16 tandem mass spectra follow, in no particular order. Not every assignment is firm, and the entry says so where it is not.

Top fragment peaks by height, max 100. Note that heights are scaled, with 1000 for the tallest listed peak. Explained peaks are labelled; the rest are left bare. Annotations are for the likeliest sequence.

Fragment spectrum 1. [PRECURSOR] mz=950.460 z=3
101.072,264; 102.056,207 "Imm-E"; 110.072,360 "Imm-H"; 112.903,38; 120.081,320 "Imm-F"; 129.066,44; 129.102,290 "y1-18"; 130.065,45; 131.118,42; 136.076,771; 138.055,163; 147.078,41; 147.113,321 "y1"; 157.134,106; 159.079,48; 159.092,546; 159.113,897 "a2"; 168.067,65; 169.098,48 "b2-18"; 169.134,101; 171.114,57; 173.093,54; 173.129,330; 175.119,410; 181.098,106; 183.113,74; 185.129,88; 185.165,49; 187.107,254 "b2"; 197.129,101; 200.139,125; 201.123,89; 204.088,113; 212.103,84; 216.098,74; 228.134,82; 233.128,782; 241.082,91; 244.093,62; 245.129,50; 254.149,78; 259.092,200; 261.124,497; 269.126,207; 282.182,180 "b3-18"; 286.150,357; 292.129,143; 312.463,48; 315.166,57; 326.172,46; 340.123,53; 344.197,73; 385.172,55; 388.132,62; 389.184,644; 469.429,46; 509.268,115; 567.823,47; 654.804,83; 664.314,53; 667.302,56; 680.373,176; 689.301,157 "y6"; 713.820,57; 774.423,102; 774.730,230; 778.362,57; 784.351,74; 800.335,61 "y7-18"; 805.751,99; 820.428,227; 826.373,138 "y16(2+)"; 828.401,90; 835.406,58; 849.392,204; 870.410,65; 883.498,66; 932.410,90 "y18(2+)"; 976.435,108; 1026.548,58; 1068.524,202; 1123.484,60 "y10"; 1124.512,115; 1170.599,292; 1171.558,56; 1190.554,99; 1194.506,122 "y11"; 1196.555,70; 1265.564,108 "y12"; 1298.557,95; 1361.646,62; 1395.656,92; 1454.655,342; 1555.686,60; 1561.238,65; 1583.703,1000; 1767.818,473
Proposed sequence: VSLASSVIGGNPDATDVAAFASEHASSC(cam)K with an M+1 precursor [80%]; or VSLASSVIGGN(deam)PDATDVAAFASEHASSC(cam)K [10%]
Organism: Trypanosoma brucei

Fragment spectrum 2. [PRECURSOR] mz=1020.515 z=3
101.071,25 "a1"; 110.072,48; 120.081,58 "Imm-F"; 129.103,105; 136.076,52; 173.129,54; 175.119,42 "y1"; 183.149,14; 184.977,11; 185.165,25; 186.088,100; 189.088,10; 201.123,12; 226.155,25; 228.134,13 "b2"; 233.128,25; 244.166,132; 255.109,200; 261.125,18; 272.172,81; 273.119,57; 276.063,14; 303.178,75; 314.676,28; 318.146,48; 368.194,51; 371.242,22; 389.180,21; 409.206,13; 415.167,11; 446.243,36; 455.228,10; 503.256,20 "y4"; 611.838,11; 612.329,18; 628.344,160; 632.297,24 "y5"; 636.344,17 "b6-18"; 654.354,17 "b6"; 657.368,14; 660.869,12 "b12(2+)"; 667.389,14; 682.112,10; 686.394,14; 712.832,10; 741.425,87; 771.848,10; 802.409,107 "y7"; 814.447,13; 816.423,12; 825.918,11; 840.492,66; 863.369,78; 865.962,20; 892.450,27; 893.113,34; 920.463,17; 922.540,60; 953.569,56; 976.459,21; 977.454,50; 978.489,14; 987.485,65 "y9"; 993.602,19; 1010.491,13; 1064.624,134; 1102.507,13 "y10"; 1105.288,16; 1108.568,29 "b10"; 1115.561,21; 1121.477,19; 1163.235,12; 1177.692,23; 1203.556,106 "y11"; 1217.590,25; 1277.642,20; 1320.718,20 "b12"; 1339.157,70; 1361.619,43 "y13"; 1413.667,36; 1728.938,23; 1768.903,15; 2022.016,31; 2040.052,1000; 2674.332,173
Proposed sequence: QVQQAVKPNDIVFVMSATDGQGIEEQAR with an M+1 precursor [90%]
Organism: Trypanosoma brucei

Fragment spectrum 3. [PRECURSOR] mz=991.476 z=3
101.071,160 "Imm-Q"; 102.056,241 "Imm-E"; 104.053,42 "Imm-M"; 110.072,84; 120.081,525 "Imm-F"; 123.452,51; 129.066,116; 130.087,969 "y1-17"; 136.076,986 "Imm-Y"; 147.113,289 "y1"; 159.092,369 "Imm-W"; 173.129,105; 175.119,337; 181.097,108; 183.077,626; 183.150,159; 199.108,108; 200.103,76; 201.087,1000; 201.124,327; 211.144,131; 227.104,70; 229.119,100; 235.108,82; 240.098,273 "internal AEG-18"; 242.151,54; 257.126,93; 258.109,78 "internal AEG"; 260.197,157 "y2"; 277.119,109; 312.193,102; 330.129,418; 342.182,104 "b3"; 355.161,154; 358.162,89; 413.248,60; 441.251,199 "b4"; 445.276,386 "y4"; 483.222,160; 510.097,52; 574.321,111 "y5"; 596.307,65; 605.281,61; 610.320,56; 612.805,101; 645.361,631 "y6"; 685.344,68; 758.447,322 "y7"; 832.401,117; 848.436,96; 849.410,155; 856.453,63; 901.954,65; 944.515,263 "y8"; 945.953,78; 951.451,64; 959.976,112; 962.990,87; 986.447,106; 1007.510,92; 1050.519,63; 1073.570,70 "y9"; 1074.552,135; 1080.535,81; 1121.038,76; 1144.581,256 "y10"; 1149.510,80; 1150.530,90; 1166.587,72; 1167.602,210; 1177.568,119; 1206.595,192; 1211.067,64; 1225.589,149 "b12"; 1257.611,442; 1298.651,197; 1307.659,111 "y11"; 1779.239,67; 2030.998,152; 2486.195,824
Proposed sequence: MPLVGPPPYGN(deam)TYFEYAEWLAEGQLK with an M+1 precursor [50%]; or MPLVGPPPYGNTYFEYAEWLAEGQLK with an M+2 precursor [40%]
Organism: Trypanosoma brucei

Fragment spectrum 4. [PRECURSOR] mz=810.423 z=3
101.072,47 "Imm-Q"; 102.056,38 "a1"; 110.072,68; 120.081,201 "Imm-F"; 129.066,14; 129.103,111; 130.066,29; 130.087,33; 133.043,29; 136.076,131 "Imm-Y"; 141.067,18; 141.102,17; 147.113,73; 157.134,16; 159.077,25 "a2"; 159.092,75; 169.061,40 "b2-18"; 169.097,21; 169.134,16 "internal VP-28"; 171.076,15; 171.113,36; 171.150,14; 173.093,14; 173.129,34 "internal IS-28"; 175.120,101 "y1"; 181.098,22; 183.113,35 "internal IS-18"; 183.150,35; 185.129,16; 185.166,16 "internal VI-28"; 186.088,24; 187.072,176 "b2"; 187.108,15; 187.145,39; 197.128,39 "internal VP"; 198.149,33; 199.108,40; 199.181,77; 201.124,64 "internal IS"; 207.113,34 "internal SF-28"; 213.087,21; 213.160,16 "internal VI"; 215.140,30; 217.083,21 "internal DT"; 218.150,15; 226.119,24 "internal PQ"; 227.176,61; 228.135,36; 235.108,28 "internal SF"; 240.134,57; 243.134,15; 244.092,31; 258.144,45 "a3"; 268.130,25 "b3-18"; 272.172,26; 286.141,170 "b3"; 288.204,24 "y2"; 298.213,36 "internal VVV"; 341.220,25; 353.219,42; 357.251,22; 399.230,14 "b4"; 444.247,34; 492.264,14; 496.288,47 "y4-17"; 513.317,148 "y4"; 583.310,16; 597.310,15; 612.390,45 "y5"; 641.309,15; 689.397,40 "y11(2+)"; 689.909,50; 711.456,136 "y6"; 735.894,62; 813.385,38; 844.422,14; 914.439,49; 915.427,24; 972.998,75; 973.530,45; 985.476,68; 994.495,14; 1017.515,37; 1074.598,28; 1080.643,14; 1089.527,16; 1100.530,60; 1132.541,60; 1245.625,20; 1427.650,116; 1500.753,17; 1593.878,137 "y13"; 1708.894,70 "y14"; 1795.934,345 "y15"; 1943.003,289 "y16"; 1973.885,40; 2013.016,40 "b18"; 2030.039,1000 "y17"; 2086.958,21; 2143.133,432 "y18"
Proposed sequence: EGVISFSDTDRFTYVVVPQIR with an M+1 precursor [99%]
Organism: Trypanosoma brucei

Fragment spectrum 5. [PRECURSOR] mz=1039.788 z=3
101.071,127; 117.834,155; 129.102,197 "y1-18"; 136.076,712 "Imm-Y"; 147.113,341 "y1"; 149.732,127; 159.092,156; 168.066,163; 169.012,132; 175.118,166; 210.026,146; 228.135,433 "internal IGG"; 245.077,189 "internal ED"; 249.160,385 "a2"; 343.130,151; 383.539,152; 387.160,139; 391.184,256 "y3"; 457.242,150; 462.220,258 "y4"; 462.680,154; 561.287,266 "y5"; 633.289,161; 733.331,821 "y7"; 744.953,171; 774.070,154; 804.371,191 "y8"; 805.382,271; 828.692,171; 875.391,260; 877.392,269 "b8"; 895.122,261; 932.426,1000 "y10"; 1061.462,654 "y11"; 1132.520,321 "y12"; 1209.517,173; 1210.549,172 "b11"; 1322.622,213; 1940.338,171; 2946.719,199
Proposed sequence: YIEIGGEDYGISANADEDAAEGAAGDVADEK with an M+2 precursor [85%]; or YIEIGGEDYGISAN(deam)ADEDAAEGAAGDVADEK with an M+1 precursor [5%]
Organism: Trypanosoma brucei

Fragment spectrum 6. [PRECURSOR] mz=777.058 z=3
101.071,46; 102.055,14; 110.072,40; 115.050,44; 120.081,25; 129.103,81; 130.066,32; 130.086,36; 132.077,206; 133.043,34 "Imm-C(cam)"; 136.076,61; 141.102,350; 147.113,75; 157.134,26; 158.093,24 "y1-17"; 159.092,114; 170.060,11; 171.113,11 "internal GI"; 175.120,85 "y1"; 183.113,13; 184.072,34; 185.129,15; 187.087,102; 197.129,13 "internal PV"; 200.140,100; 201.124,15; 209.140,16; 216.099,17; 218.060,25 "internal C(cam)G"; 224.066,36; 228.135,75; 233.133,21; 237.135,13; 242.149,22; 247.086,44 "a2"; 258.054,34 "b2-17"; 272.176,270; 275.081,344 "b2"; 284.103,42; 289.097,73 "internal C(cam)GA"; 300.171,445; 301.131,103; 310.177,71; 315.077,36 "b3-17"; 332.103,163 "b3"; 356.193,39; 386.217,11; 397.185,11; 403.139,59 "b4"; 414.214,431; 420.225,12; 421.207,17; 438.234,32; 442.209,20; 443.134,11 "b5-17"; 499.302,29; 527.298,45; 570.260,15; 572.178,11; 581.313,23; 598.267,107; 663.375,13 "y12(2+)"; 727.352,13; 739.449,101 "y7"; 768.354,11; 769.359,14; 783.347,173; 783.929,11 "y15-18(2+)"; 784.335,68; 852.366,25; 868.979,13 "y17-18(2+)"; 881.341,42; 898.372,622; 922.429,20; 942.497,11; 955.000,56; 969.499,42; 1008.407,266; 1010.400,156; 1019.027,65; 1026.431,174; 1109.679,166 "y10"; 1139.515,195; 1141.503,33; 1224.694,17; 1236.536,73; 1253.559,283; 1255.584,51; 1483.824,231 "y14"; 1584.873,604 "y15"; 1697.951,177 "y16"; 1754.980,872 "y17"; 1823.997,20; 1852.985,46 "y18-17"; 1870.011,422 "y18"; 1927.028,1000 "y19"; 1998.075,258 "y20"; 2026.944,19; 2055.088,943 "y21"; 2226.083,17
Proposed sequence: NC(cam)GAGN(deam)GITGTTDTLRPPVVATR [95%]
Organism: Trypanosoma brucei

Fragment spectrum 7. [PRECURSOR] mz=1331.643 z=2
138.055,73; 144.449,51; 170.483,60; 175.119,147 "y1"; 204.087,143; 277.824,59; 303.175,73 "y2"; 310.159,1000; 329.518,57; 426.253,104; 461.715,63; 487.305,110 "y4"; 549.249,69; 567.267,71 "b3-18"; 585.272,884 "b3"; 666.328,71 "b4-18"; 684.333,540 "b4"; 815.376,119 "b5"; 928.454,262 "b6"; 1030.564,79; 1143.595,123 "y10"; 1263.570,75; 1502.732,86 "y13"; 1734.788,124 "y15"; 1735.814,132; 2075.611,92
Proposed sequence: TEK(bio)VMIMTEETGQETLQALQR [40%]

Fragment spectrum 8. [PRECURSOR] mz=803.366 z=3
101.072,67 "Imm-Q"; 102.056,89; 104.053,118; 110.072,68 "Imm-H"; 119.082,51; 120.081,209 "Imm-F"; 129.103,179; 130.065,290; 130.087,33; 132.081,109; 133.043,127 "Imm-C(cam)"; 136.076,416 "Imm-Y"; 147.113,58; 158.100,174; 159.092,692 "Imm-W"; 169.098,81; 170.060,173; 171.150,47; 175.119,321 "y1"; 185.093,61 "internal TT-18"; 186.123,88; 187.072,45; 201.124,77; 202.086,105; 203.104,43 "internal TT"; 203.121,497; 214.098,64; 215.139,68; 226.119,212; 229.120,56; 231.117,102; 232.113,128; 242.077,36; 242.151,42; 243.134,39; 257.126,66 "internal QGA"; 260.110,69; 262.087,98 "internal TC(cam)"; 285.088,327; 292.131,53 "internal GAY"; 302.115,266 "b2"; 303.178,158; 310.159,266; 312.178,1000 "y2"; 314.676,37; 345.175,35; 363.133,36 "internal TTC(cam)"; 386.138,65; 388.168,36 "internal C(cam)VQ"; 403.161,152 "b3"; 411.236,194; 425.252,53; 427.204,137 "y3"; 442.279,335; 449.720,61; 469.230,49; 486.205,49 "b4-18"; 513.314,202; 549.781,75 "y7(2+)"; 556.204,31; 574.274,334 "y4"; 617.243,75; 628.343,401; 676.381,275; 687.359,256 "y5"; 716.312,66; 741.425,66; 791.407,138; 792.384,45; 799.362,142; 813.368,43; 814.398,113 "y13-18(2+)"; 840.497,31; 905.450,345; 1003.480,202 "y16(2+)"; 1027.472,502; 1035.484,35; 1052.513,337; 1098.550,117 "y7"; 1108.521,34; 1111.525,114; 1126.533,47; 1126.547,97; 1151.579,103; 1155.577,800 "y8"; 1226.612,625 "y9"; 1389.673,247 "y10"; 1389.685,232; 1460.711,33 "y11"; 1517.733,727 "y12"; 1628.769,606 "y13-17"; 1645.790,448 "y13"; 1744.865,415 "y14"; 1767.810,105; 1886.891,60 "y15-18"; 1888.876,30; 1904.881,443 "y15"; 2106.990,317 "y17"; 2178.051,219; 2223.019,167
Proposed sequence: WDTTC(cam)VQGAYAGGK(bio)IFDHR [90%]
Organism: Trypanosoma brucei

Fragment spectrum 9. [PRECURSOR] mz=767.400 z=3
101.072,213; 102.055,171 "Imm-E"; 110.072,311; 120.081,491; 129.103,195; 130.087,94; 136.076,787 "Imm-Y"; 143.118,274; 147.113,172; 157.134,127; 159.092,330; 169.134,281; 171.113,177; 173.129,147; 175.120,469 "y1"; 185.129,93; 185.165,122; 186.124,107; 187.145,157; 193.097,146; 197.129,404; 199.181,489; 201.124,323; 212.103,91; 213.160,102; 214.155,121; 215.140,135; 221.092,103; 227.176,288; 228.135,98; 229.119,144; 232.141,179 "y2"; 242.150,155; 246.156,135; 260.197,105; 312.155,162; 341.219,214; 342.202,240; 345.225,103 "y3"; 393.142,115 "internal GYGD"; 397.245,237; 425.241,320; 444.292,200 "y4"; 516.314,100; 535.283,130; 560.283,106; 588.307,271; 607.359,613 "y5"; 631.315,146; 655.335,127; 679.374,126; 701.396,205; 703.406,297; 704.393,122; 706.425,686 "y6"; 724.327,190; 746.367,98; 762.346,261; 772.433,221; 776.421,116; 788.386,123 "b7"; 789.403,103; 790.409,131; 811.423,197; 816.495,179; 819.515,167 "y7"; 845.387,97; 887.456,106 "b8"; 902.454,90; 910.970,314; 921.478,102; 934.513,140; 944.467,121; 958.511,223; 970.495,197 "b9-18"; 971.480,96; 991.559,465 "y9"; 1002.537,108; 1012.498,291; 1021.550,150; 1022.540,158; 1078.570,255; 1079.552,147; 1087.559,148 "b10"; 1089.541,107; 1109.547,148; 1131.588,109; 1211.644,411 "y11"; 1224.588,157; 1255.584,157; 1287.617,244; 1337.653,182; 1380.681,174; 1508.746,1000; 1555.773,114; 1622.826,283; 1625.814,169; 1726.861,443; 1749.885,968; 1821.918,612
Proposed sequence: LPEEVYGVTVGYGDIVYVLGR with an M+2 precursor [90%]
Organism: Trypanosoma brucei

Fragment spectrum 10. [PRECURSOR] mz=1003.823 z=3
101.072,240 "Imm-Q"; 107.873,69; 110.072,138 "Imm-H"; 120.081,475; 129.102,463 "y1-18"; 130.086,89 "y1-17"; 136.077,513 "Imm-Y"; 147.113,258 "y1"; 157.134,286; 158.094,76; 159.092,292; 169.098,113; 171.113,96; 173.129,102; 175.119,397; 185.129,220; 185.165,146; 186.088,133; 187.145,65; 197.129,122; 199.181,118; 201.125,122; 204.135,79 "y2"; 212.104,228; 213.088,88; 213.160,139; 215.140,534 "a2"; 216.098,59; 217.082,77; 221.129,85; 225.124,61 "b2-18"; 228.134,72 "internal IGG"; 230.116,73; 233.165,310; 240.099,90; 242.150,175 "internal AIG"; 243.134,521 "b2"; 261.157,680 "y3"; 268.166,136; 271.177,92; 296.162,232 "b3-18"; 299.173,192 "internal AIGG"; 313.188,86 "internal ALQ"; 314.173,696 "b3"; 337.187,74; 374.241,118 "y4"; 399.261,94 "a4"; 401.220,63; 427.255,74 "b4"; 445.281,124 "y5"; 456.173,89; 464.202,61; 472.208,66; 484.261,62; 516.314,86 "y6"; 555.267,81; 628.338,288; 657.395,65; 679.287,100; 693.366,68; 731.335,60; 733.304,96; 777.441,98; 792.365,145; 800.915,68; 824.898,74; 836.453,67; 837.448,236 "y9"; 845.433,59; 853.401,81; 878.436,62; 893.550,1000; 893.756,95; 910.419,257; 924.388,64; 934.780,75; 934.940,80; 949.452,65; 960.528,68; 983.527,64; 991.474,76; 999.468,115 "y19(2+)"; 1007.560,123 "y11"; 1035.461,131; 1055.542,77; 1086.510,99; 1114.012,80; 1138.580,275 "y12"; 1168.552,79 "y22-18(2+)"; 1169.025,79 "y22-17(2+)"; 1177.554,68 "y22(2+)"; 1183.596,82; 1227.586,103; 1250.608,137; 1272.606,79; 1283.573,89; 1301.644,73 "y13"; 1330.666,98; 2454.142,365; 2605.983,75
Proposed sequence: ELALQTQDLC(cam)NN(deam)IGHYMGISAYAAIGGK [30%]; or ELALQTQDLC(cam)NNIGHYMGISAYAAIGGK with an M+1 precursor [30%]; or ELALQTQDLC(cam)N(deam)NIGHYMGISAYAAIGGK [25%]
Organism: Trypanosoma brucei

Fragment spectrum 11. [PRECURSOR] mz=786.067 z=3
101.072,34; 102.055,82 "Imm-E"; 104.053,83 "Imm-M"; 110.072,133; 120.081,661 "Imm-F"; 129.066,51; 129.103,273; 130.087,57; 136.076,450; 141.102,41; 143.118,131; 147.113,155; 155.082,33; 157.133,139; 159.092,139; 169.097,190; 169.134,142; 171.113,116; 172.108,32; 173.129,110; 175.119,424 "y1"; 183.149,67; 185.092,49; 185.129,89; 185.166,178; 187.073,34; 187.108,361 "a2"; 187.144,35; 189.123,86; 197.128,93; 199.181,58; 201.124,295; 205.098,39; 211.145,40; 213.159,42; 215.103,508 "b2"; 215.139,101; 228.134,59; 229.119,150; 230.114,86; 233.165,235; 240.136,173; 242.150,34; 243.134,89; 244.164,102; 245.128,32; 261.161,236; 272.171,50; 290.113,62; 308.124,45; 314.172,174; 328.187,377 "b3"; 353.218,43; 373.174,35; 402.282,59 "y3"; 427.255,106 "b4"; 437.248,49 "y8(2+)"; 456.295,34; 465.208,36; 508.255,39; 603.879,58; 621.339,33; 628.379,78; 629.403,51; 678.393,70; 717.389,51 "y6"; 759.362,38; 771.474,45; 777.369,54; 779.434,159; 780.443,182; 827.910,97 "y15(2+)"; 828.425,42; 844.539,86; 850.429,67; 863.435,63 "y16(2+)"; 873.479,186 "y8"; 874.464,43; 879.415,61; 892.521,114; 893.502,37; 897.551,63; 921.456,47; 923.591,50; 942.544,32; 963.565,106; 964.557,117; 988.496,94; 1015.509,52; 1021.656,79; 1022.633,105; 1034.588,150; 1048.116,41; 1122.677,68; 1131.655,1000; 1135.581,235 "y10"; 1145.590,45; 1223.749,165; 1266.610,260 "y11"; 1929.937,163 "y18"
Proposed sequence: DVLVGFATSSLMFDGVGED(me)KVR [45%]; or DVLVGFATSSLMFDGVGE(me)DKVR [40%]
Organism: Trypanosoma brucei

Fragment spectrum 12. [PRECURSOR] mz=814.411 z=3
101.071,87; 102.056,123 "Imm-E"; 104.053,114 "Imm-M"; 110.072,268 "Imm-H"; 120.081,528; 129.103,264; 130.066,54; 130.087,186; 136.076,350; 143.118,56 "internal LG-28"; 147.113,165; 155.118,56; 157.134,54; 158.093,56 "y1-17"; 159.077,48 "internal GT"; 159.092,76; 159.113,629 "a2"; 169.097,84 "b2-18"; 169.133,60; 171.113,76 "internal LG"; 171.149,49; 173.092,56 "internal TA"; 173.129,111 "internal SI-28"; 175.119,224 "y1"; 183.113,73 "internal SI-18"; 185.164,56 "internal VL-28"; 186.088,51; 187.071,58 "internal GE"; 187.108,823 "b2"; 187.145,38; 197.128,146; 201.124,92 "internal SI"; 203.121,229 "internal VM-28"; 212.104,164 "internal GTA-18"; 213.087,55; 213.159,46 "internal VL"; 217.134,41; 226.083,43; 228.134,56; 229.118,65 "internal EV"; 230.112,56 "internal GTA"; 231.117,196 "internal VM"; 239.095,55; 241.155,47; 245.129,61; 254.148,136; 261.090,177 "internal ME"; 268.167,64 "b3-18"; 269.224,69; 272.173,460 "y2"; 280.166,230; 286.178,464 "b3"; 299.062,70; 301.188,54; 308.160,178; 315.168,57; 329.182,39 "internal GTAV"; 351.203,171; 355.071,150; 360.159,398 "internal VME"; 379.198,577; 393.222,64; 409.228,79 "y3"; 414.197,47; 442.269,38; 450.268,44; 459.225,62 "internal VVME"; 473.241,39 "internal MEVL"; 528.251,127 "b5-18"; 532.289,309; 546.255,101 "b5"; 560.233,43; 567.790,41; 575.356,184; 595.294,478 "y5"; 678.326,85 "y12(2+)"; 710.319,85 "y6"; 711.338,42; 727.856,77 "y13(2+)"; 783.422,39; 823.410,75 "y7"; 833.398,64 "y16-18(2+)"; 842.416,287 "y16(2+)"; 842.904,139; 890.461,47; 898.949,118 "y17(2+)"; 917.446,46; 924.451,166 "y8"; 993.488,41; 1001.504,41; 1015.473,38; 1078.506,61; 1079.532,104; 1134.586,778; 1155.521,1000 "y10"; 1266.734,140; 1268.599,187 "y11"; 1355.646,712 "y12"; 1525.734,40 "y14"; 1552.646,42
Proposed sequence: SVVMEVLGTAVSIGC(pam)TIDGEHPR [75%]

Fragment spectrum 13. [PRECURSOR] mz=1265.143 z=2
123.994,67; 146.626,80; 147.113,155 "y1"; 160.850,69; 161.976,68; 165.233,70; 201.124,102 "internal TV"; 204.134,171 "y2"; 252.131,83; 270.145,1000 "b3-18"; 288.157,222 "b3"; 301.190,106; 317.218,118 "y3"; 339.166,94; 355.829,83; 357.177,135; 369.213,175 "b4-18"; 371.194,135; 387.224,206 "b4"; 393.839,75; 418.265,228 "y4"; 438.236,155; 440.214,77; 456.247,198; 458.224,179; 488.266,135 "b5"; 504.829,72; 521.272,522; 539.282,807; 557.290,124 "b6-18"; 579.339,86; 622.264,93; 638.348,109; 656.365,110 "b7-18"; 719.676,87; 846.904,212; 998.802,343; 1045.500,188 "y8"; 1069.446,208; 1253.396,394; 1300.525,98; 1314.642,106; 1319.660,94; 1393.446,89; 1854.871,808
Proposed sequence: STVVTSVPNSGGQVAVYDWYTLGK with an M+1 precursor [85%]; or STVVTSVPN(deam)SGGQVAVYDWYTLGK [5%]
Organism: Trypanosoma brucei

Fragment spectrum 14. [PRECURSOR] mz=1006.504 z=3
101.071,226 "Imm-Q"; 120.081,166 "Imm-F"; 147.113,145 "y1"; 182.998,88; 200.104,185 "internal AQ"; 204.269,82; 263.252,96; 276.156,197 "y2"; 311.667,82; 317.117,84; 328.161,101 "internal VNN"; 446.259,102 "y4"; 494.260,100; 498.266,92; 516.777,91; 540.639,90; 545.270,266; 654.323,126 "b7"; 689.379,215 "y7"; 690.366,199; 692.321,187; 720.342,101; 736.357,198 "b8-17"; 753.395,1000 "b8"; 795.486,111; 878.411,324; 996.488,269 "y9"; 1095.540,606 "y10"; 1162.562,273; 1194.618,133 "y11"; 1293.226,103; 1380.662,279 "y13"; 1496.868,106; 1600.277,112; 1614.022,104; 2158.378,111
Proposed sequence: SPAVNNAVPTVAQQMQGEVVC(cam)FAATAVEK with an M+1 precursor [90%]
Organism: Trypanosoma brucei

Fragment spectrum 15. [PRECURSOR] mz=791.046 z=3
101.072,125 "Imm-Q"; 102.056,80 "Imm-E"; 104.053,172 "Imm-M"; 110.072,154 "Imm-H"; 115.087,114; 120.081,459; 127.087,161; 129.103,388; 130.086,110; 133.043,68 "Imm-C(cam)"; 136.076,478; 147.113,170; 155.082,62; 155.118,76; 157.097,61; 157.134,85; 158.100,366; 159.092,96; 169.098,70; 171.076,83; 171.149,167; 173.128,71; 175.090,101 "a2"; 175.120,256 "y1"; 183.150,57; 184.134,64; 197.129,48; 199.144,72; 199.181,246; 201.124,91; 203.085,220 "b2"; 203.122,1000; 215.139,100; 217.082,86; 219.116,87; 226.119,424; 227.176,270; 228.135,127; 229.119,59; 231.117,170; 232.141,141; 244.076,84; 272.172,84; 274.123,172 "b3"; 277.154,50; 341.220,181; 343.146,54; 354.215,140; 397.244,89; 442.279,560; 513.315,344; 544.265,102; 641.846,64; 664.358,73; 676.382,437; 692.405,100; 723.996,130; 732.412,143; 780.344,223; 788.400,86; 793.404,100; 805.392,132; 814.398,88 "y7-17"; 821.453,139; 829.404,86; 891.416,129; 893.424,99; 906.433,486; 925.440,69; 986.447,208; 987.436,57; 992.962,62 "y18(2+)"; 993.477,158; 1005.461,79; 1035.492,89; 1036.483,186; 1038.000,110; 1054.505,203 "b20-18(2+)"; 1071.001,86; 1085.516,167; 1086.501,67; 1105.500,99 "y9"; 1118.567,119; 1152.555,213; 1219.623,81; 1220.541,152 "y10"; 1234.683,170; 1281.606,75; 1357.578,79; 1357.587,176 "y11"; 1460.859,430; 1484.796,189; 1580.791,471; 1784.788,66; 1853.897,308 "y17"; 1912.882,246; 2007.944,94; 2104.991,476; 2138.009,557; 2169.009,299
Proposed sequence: AMALMGGIGVIHN(deam)NC(cam)TVEQQAR [55%]

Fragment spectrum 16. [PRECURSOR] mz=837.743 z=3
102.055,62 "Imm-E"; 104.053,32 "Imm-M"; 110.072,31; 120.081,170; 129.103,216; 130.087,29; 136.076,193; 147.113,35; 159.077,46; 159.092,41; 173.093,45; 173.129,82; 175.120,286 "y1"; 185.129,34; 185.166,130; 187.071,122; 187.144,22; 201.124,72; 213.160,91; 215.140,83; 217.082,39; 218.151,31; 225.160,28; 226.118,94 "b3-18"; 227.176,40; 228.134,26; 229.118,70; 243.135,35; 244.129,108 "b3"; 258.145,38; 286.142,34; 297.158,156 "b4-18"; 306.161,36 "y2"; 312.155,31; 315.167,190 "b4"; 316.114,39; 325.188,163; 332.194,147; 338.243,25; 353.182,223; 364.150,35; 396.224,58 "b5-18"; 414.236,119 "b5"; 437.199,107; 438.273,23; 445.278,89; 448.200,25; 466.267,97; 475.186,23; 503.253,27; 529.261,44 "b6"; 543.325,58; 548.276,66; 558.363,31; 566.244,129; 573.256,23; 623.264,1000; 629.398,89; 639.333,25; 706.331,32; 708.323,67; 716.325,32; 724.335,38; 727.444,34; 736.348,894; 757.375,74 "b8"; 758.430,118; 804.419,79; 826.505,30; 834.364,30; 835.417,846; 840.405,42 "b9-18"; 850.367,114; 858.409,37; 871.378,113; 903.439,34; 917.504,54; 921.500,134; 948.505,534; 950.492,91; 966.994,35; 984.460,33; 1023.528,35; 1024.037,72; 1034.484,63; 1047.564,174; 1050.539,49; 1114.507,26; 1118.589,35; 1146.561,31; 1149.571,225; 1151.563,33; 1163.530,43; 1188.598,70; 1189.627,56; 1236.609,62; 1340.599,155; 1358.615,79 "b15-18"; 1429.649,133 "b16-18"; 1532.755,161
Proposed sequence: AATAVDDITGDGTTSAVLVIGEM(ox)MR with an M+1 precursor [80%]; or AATAVDDITGDGTTSAVLVIGEMM(ox)R with an M+1 precursor [5%]
Organism: Trypanosoma brucei

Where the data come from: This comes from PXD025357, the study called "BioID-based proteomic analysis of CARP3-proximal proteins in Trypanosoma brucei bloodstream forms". Species of origin: Trypanosoma brucei. The digesting enzyme was trypsin. MS instrument: Q Exactive. Note that fragments of known charge are reported as if singly charged.